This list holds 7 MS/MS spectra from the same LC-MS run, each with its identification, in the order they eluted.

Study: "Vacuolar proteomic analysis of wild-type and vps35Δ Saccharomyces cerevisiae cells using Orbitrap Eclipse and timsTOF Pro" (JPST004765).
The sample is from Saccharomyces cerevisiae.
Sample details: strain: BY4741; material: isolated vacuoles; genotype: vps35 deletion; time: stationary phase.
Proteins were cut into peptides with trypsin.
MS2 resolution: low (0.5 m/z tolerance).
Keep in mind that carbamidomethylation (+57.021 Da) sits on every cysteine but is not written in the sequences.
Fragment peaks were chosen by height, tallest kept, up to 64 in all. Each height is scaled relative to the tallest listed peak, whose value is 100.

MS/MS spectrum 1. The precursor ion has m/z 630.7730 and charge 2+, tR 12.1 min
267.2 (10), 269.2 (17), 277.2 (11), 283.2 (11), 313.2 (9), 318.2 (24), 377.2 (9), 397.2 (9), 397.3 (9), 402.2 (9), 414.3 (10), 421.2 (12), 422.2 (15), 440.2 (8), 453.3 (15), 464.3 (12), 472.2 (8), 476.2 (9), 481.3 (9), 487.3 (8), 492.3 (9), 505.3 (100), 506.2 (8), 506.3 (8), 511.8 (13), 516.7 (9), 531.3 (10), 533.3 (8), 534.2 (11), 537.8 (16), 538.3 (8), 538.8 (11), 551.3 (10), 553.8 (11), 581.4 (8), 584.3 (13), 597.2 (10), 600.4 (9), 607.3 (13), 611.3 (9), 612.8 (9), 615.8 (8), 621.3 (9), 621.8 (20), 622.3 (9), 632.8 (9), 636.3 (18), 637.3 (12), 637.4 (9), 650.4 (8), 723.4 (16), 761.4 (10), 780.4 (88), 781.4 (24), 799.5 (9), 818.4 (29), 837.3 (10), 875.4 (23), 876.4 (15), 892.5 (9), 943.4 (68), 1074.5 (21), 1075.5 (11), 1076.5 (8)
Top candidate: SVMYGSMPCTK, probability 0.99
Assignments: y4 505.3, y5 +M 636.3, y6 +S 723.4, y7 +G 780.4, y8 +Y 943.4, y8 2+ 472.2, y9 +M 1074.5, y9 2+ 537.8, b3 +SVM 318.2, b4 +Y 481.3, b5 +G 538.3, y4-H2O 487.3, b6-H2O 607.3, a4 453.3, precursor-H2O 2+ 621.8, y4 M+1 506.2, y7 M+1 781.4, y9 M+1 1075.5

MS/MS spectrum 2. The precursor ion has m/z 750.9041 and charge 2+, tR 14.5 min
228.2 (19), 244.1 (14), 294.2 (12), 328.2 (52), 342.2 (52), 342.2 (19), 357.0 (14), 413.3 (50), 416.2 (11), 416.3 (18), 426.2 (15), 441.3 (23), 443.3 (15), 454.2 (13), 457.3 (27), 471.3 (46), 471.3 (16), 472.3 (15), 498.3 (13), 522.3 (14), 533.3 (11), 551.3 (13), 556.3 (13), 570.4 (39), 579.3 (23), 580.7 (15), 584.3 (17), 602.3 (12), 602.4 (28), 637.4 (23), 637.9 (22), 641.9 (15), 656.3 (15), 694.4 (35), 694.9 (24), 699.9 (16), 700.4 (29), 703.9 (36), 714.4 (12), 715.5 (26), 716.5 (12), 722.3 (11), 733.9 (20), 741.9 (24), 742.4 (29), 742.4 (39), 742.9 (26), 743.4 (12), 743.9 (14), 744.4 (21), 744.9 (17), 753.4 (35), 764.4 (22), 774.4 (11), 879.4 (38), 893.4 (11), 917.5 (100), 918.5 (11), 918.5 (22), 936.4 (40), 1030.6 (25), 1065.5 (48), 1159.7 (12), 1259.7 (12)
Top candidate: LNNEISDLEGLRK, probability 0.99
Assignments: y3 +LRK 416.3, y5 +EG 602.4, y6 +L 715.5, y8 +SD 917.5, y9 +I 1030.6, y10 +E 1159.7, y11 2+ +N 637.4, y12 2+ +N 694.4, b2 +LN 228.2, b3 +N 342.2, b4 +E 471.3, b5 +I 584.3, b4-NH3 454.2, a4 443.3, a5 556.3, precursor-H2O 2+ 741.9, y6 M+1 716.5, y8 M+1 918.5

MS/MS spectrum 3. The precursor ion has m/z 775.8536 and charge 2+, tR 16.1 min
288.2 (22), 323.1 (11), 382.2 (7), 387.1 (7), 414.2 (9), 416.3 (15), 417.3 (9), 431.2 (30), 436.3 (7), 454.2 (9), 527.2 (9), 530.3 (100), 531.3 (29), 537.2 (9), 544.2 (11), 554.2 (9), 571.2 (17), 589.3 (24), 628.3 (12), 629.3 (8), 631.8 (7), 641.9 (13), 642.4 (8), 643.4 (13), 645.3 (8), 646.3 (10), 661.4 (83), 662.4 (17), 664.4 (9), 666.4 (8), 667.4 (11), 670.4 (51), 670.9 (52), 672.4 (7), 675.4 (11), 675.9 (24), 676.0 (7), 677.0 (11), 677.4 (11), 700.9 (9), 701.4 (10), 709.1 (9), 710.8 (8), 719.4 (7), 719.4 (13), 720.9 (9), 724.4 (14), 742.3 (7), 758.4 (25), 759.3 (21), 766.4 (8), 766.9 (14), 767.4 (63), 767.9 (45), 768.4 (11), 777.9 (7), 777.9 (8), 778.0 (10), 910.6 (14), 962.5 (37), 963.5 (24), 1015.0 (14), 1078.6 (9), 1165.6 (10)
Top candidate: NSNDGTGMLMNQLR, probability 0.99
Assignments: y2 +LR 288.2, y3 +Q 416.3, y4 +N 530.3, y5 +M 661.4, y8 +GML 962.5, y12 2+ 675.4, b4 431.2, b6 +GT 589.3, b7 +G 646.3, y5-H2O 643.4, y12-H2O 2+ 666.4, b4-NH3 414.2, b6-H2O 571.2, b7-H2O 628.3, precursor-H2O 2+ 766.9, y4 M+1 531.3, y5 M+1 662.4, y8 M+1 963.5

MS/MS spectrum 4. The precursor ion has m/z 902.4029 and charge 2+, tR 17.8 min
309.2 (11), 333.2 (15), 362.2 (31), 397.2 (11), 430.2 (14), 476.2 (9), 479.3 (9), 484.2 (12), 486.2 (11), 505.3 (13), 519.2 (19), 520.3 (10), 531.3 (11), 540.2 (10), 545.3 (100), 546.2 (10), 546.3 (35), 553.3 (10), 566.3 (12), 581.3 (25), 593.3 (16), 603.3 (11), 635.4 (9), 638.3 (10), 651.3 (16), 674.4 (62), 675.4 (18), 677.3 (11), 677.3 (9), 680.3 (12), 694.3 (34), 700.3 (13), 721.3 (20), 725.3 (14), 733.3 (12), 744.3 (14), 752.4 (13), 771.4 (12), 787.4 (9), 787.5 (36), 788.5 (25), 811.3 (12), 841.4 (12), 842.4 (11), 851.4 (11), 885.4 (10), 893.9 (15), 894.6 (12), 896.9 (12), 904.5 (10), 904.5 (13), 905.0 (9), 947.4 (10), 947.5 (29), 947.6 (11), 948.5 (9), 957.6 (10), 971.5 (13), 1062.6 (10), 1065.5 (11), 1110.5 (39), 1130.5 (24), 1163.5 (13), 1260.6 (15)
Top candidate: YTDSNLYCLEPCIR, probability 0.90
Assignments: y4 545.3, y5 +E 674.4, y6 +L 787.5, y7 +C 947.5, y8 +Y 1110.5, b5 581.3, b6 +L 694.3, b9 +YCL 1130.5, y3-H2O 430.2, b3-H2O 362.2, b6-NH3 677.3, a5 553.3, y4 M+1 546.2, y5 M+1 675.4

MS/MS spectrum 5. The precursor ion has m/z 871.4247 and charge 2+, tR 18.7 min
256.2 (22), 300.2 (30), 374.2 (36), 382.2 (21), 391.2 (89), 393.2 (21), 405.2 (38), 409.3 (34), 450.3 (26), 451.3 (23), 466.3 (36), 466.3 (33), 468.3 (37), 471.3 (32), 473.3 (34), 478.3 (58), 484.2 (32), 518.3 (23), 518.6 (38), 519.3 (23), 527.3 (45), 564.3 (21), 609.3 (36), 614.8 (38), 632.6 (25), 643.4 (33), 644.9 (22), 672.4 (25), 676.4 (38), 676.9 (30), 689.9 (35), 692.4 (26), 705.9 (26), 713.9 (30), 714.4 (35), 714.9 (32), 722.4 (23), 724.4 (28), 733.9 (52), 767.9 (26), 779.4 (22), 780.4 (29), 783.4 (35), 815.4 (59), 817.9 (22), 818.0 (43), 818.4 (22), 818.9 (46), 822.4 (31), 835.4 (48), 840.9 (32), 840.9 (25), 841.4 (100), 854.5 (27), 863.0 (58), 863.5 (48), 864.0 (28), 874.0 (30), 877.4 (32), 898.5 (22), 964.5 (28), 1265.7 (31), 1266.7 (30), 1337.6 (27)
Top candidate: IYNSPFQLNM[+15.9949]LEEK, probability 0.85
Assignments: y3 +EEK 405.2, y4 +L 518.3, y6 +NM[+15.9949] 779.4, y11 2+ 676.4, b3 +IYN 391.2, b4 +S 478.3, b6 +PF 722.4, b11 1337.6, y12-H2O 2+ 724.4, b3-NH3 374.2, a4 450.3

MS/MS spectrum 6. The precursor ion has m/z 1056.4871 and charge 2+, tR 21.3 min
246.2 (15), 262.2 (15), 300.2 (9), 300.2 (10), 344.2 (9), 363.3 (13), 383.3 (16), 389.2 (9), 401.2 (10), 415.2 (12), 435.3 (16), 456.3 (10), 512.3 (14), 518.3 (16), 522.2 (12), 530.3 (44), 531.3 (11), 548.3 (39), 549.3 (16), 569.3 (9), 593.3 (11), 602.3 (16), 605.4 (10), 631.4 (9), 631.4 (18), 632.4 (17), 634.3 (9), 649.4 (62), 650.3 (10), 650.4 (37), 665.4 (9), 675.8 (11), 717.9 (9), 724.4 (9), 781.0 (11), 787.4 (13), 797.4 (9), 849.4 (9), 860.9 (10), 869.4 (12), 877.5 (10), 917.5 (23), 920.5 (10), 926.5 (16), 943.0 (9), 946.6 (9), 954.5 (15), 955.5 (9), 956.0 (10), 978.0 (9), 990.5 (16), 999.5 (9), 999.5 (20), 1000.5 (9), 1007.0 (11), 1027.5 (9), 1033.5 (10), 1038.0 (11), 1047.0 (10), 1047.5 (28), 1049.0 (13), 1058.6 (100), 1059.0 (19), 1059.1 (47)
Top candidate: FITSVTPSIQHDYTMEGW, probability 0.99
Assignments: y2 +GW 262.2, y4 +ME 522.2, b5 548.3, b6 +T 649.4, b9 +PSI 946.6, b3-H2O 344.2, b5-H2O 530.3, b6-H2O 631.4, precursor-H2O 2+ 1047.5, b5-H2O M+1 531.3, b5 M+1 549.3, b6 M+1 650.3

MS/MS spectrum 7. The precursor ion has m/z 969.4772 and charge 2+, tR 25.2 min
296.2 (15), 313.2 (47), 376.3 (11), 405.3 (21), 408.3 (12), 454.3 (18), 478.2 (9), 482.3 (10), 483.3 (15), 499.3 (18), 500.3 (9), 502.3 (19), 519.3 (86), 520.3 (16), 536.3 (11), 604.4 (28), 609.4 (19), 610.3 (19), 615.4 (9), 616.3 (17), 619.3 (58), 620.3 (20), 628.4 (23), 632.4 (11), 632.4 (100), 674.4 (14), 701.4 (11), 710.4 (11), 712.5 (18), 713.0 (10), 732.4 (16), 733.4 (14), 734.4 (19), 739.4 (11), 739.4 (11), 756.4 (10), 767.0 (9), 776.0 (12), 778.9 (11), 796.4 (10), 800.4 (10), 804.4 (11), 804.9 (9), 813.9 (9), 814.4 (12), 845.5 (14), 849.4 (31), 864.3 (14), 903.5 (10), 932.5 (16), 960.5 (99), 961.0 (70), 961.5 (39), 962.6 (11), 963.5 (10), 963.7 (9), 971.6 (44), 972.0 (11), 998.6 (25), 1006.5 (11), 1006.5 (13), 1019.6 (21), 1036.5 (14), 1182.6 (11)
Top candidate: QLAWQEYSSILEDLDK, probability 0.99
Assignments: y5 619.3, y6 +L 732.4, y7 +I 845.5, y8 +S 932.5, y9 +S 1019.6, y10 +Y 1182.6, b3 +QLA 313.2, b4 +W 499.3, b6 +QE 756.4, b8 +YS 1006.5, b3-NH3 296.2, b4-NH3 482.3, b5-H2O 609.4, b5-NH3 610.3, b6-NH3 739.4, precursor-H2O 2+ 960.5, y5 M+1 620.3